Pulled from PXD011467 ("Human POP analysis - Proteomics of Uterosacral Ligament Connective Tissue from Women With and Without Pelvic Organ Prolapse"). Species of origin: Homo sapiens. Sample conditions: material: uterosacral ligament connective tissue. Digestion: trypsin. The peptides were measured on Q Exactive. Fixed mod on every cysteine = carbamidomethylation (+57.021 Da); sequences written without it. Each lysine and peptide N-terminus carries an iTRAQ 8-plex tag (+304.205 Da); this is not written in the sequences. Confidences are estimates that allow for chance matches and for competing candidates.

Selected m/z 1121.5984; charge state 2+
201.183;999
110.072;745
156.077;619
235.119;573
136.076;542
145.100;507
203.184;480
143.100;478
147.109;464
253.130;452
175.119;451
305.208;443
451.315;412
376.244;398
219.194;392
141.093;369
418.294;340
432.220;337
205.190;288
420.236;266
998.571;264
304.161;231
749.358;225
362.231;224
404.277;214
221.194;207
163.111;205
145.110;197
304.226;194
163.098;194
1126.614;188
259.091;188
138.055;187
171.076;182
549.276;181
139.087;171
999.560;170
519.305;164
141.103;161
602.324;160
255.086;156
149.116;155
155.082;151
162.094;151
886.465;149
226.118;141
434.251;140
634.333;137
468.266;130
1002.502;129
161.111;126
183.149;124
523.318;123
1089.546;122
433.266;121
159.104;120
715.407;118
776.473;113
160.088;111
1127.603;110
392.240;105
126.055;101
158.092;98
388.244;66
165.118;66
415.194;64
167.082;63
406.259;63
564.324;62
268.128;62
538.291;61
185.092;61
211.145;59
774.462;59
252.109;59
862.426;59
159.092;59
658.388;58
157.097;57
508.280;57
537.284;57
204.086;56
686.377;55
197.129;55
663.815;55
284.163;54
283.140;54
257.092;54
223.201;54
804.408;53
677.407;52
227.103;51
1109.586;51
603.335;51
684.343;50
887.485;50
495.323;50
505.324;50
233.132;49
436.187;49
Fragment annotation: 451.315: y1; 1109.586: y7; 404.277: b1; 519.305: b2; 634.333: b3; 749.358: b4; 505.324: y2-NH3; 603.335: y8-NH3²⁺; 1002.502: b7-H2O; 305.208: whole tag
Match: VDDDLGTIESLEEAK
Chance of being right: 90%
Other contenders: none in contention
Mods: only the fixed ones
Chemical formula: C82[13C]14H160N22[15N]2O36
Monoisotopic mass: 2241.1837 Da
Precursor mass error: -0.7 ppm
Explained intensity: 10%
Bonds covered: 6 of 14
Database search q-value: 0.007
Protein match: Myosin-10 (MYH10, P35580)
Residues: 1380-1394
Taxon: Homo sapiens
Order taken from the database: L5-I8, E9-A14